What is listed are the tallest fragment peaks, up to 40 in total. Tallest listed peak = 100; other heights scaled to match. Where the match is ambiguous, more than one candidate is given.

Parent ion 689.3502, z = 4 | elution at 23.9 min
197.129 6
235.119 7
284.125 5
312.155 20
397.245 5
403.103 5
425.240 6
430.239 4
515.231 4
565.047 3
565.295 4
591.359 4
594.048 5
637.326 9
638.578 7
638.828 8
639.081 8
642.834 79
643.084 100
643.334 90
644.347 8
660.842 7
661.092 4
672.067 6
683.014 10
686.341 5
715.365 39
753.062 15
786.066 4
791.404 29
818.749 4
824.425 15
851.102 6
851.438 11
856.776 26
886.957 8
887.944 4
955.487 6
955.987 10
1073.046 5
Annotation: 284.125 [b_3]; 312.155 [int. PVD]; 425.240 [int. PVDL]; 637.326 [y_17^3]; 642.834 [y_23^4]; 643.084 [y_23^4 13C]; 643.334 [y_23^4 13C2]; 644.347 [y_11^2]; 683.014 [y_18^3]; 715.365 [y_19^3]; 753.062 [y_20^3]; 791.404 [y_21^3]; 824.425 [y_22^3]; 851.438 [y_15^2]; 856.776 [y_23^3]; 886.957 [y_16^2]; 955.487 [y_17^2]; 955.987 [y_17^2 13C]
Peptide call: DAPVDLPHHAGELDVEREMAGLARR
Assignment confidence: good
Modified residues: none; Error: +1.8 ppm; Explained intensity: 81%; Backbone bonds with an ion: 10 of 24; Protein: Probable glycine dehydrogenase (decarboxylating) subunit 1 (gcvPA, B8H4V4); Residues: 37-61; Protein's organism: Caulobacter vibrioides; Stretches of unproven order: D1-A2, G11-D14, V15-R25

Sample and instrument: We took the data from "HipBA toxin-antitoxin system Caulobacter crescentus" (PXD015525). The sample is from Caulobacter vibrioides NA1000. The peptides come from proteins digested with trypsin. Measured on Q Exactive (HCD).